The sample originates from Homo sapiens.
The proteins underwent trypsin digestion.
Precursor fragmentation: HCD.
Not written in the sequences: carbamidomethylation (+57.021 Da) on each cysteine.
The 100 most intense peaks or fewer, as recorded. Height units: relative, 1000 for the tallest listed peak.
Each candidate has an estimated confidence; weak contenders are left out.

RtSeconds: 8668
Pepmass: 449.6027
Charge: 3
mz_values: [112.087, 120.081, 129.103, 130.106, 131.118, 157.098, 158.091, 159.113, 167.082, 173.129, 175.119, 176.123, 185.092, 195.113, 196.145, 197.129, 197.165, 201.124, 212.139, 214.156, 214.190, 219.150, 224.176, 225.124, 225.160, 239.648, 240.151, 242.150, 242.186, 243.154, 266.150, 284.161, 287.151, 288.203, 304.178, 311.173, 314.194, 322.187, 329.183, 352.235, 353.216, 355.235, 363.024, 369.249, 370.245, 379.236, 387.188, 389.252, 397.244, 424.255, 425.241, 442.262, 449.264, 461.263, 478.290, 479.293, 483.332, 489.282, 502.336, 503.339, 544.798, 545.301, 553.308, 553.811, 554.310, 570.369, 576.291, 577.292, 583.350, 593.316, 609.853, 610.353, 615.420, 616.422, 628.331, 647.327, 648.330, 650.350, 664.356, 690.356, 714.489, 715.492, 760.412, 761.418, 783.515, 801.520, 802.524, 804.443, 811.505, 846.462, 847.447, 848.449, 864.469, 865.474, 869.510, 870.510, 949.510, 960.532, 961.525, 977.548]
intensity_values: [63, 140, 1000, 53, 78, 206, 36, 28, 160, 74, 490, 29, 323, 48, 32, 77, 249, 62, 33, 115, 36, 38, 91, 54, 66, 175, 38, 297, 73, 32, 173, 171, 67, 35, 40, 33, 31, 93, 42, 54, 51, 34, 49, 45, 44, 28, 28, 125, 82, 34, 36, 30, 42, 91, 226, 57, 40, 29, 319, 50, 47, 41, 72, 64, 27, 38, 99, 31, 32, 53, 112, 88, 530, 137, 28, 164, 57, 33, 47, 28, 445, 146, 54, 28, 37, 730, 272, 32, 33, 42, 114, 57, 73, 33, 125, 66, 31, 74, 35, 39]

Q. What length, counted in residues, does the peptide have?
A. 11 residues long.

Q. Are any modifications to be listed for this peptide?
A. No modifications to list.

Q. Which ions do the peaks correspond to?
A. 112.09 = R-NH3 immonium, 120.08 = F immonium, 158.09 = y1-NH3, 175.12 = y1, 176.12 = y1 isotope, 214.19 = a2, 224.18 = b2-H2O, 225.16 = b2-NH3, 239.65 = y3++, 240.15 = y3++ isotope, 242.19 = b2, 311.17 = int(QLS-H2O), 314.19 = y2-NH3, 329.18 = int(QLS), 352.24 = b3-H2O, 353.22 = b3-NH3, 355.24 = int(LQL), 370.25 = b3, 387.19 = int(SLAD), 461.26 = y3-NH3, 478.29 = y3, 479.29 = y3 isotope, 483.33 = b4, 489.28 = y8++, 544.80 = y9-NH3++, 545.30 = y9-NH3++ isotope, 553.31 = y9++, 553.81 = y9++ isotope, 554.31 = y9++ 2nd isotope, 576.29 = y4-NH3, 577.29 = y4-NH3 isotope, 593.32 = y4, 609.85 = y10++, 610.35 = y10++ isotope, 647.33 = y5-NH3, 648.33 = y5-NH3 isotope, 664.36 = y5, 760.41 = y6-NH3, 761.42 = y6-NH3 isotope, 846.46 = y7-H2O, 847.45 = y7-NH3, 848.45 = y7-NH3 isotope, 864.47 = y7, 865.47 = y7 isotope, 869.51 = b8, 870.51 = b8 isotope, 960.53 = y8-NH3, 977.55 = y8

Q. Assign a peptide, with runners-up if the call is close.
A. KLQLSLADFRR
Assignment confidence: 99%

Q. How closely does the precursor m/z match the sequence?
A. The error is +2.4 ppm relative to the theoretical m/z of 449.6016.

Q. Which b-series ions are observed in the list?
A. b2, b3, b4 and b8.

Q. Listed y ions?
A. y1, y3, y4, y5, y7, y8, y9 and y10.

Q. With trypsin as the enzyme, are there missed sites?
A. 2, namely after K1 and R10.